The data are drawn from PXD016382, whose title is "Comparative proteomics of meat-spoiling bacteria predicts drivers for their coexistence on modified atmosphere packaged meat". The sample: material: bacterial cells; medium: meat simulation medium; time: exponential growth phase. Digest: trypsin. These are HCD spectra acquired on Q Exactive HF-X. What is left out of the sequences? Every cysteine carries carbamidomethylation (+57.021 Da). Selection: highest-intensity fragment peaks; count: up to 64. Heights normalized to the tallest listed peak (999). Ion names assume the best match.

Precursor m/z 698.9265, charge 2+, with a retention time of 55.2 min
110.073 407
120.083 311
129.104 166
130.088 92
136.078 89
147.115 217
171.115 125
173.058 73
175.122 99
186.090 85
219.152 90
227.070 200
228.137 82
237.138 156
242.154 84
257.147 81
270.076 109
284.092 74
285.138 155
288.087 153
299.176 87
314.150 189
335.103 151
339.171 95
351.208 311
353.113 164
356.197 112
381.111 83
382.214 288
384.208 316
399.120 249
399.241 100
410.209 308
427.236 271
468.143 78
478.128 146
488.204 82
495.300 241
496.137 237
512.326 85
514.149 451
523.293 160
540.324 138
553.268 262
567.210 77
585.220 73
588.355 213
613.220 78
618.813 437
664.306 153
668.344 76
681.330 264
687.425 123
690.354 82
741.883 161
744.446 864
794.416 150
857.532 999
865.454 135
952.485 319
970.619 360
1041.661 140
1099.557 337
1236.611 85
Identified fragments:
175.122 y1
588.355 y6
687.425 y7
744.446 y8
857.532 y9
970.619 y10
1041.661 y11
171.115 b2
242.154 b3
356.197 b4
427.236 b5
540.324 b6
512.326 y11-H2O++
339.171 b4-NH3
410.209 b5-NH3
523.293 b6-NH3
399.241 a5
299.176 int. NAI
314.150 int. GANA
Leading candidate: LGANAILGVSIAAAR 99%
PTMs: none; Formula: C61H109N19O18; Calculated monoisotopic mass: 1395.8198 Da; Matched intensity: 36%; Backbone bonds with an ion: 9 of 14; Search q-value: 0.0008; From protein: Enolase (eno, A0A1D2K5L8); Observed mass: 1395.838 Da